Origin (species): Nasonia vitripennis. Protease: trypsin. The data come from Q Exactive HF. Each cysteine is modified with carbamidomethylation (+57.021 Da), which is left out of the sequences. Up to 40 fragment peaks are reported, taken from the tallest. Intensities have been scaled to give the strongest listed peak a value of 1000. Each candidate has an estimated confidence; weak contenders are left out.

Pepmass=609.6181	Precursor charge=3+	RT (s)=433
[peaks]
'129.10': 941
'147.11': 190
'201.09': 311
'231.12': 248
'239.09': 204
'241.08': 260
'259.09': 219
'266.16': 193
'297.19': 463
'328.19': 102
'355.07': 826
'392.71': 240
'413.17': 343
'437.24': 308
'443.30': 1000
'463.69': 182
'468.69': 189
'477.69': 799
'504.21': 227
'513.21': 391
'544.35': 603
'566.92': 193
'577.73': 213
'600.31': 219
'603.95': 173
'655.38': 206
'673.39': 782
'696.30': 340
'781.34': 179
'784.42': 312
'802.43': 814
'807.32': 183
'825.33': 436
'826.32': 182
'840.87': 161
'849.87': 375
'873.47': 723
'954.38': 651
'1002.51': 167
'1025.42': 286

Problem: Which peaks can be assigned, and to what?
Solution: y4 at 443.30, y1-18 at 129.10, y7 at 802.43, b8^2 at 477.69, y6 at 673.39, y8 at 873.47, b8 at 954.38, y5 at 544.35, int PAK at 297.19, b7 at 825.33, b9^2 at 513.21, y15^2 at 849.87, b7^2 at 413.17, b6 at 696.30, y7-18 at 784.42, int EA at 201.09, y8^2 at 437.24, b9 at 1025.42, int EE-18 at 241.08, y7-18^2 at 392.71, b9-18^2 at 504.21, int EE at 259.09, b10^2 at 577.73, y6-18 at 655.38, b2 at 266.16, y15^3 at 566.92, y1 at 147.11, b8-18^2 at 468.69, b7-18 at 807.32, y14^2 at 781.34, p-17^3 at 603.95, y9 at 1002.51, b15^2 at 840.87, y6-18^2 at 328.19

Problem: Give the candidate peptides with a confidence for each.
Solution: KHEDGEEEAEETPAKK
Conf.: 0.99